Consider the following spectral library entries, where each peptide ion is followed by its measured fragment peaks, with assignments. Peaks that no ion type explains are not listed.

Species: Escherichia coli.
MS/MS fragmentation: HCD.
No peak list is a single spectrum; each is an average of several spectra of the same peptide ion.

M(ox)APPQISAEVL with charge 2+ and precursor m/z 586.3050
191.085 33 a2
219.080 29 b2
231.171 78 y2
288.119 58 int. SAE
300.158 13 int. AEV
323.171 56 int. PPQ
387.187 15 int. SAEV
436.255 61 int. PPQI
523.289 19 int. PPQIS
541.244 63 b5
590.330 10 b6-CH4SO
626.332 18 a6
654.328 88 b6
741.362 32 b7
812.395 48 b8
877.437 19 b9-CH4SO
913.445 12 a9
923.426 9 b9-H2O
941.440 100 b9
1040.509 9 b10
Confidence: almost certain, 99%

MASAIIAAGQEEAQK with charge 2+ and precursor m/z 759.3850
129.066 6 int. AG
129.102 31 y1-H2O
130.086 12 y1-NH3
147.113 27 y1
175.090 34 a2
186.087 9 int. GQ
203.085 40 b2
212.103 11 int. ASA-H2O
230.113 20 int. ASA
254.149 9 int. SAI-H2O
258.145 12 y2-NH3
272.106 41 b3-H2O
272.159 31 int. SAI
275.171 9 y2
290.117 35 b3
333.157 9 a4
343.143 81 b4-H2O
343.198 27 int. ASAI
346.207 27 y3
361.154 60 b4
446.243 26 a5
456.226 21 b5-H2O
474.237 36 b5
475.250 29 y4
604.290 9 y5
789.375 67 y7
860.407 54 y8
931.446 100 y9
1044.531 80 y10
1157.607 26 y11
Confidence: almost certain, 99%

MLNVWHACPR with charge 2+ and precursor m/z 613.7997
104.053 43 imm. M
110.071 100 imm. H
112.087 8 imm. R-NH3
158.092 7 y1-NH3
159.091 23 imm. W
175.119 11 y1
217.136 91 a2
245.131 27 b2
272.171 20 y2
292.141 12 y5²⁺
359.173 34 b3
375.179 8 y3
376.669 6 y6-NH3²⁺
446.217 37 y4
583.275 59 y5
769.354 62 y6
868.427 7 y7
982.464 25 y8
Confidence: almost certain, 99%

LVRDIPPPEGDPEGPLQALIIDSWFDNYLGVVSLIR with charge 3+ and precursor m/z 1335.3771
288.205 17 y2
339.206 11 b6-NH3²⁺
401.290 14 y3
484.293 33 b4
488.323 52 y4
587.393 47 y5
597.378 100 b5
622.327 10 int. PEGPLQ
686.462 12 y6
694.437 23 b6
743.484 60 y7
856.571 33 y8
905.975 14 b17²⁺
906.484 18 b17²⁺ isotope
941.499 59 b18²⁺
998.039 57 b19²⁺
1017.584 18 b9
1019.636 19 y9
1054.584 33 b20²⁺
1133.674 42 y10
1189.632 88 b11
1248.705 52 y11
1378.730 10 b25²⁺
1395.774 86 y12
1415.717 29 b13
1472.769 25 b14
1473.752 14 b14 isotope
1574.800 10 b28²⁺
1581.856 34 y13
1655.851 10 y30²⁺
1668.893 47 y14
1704.382 15 y31²⁺
1766.896 11 y15-NH3
1783.922 68 y15
1897.016 62 y16
2010.090 33 y17
2108.145 13 b20
Confidence: almost certain, 99%

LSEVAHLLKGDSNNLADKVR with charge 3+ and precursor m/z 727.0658
173.130 26 a2
175.120 49 y1
183.114 27 b2-H2O
199.182 90 int. LL-CO
201.125 43 b2
227.177 68 int. LL
251.152 33 int. HL
312.158 56 b3-H2O
330.169 41 b3
402.286 66 y3
508.781 23 y9²⁺
517.316 28 y4
573.327 35 b11-H2O²⁺
588.351 100 y5
594.809 21 y11²⁺
617.350 30 y17³⁺
637.335 35 b6
658.854 36 y12²⁺
660.365 36 y18³⁺
689.375 57 y19³⁺
701.437 36 y6
715.397 57 y13²⁺
721.069 34 precursor-H2O³⁺
721.399 71 precursor-NH3³⁺
750.420 37 b7
771.938 52 y14²⁺
815.480 28 y7
840.470 97 y15²⁺
863.508 26 b8
875.988 90 y16²⁺
925.523 35 y17²⁺
981.535 20 y18-NH3²⁺
990.047 34 y18²⁺
1016.552 33 y9
1033.558 44 y19²⁺
1188.607 52 y11
1316.713 23 y12
Confidence: almost certain, 99%